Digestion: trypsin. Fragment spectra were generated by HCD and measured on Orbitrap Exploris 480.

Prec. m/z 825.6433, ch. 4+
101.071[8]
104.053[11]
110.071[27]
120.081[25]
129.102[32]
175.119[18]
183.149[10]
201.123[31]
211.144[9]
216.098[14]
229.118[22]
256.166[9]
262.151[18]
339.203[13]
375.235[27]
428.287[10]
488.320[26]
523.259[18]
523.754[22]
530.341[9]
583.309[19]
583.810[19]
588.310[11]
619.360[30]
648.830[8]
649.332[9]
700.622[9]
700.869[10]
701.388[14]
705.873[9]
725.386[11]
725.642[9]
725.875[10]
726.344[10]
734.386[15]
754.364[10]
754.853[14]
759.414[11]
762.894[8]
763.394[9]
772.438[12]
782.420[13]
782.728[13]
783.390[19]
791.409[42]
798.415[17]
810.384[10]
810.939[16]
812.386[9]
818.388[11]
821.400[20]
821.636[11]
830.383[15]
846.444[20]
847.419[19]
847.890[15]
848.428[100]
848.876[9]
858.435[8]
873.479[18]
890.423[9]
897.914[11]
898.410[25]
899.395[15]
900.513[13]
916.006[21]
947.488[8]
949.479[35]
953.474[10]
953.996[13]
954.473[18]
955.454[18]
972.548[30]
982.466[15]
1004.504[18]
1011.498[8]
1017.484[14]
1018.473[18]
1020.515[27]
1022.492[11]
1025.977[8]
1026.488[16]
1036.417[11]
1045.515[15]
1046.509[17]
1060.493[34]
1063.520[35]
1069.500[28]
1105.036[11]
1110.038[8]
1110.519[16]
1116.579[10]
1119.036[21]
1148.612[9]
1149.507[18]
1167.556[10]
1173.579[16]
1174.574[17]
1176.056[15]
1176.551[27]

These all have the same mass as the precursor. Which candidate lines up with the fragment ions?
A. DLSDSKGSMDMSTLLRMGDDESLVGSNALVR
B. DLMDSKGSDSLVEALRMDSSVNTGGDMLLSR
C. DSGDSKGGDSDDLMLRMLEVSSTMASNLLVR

Choose B, DLMDSKGSDSLVEALRMDSSVNTGGDMLLSR. The matched b and y ions number 3 for A, 20 for B and 1 for C.

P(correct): 0.99
Fragment ions: {"175.119": "y_1", "262.151": "y_2", "375.235": "y_3", "488.320": "y_4", "619.360": "y_5", "734.386": "y_6", "791.409": "y_7", "848.428": "y_8", "949.479": "y_9", "1063.520": "y_10", "726.344": "y_14²⁺", "1026.488": "y_19²⁺", "229.118": "b_2", "1036.417": "b_10", "1149.507": "b_11", "982.466": "b_18²⁺", "1025.977": "b_19²⁺", "1069.500": "b_20²⁺", "1119.036": "b_21²⁺", "1176.056": "b_22²⁺", "1045.515": "y_10-H2O", "523.259": "y_10-H2O²⁺", "523.754": "y_10-NH3²⁺", "1017.484": "y_19-H2O²⁺", "1060.493": "b_20-H2O²⁺", "1110.519": "b_21-NH3²⁺", "201.123": "a_2", "216.098": "int(NT)", "104.053": "Imm-M", "1046.509": "y_10-H2O M+1", "1176.551": "b_22²⁺ M+1"}